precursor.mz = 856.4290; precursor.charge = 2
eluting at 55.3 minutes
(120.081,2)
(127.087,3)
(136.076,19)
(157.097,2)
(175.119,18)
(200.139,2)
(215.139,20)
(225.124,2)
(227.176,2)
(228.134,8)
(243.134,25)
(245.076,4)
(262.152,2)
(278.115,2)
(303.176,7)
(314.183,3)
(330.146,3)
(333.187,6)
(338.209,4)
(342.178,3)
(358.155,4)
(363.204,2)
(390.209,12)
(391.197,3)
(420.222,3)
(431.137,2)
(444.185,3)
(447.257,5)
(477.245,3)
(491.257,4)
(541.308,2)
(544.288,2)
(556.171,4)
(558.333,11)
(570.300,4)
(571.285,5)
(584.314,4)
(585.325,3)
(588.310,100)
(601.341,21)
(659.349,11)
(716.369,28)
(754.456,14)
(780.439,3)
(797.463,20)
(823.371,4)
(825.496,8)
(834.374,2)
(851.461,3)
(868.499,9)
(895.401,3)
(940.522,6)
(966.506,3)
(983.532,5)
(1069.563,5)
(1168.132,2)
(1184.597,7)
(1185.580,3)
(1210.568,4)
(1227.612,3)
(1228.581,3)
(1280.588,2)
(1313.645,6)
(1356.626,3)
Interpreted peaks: -
Peptide candidates: unidentified

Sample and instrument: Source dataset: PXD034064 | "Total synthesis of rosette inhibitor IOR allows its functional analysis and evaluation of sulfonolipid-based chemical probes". The proteins had been digested by trypsin.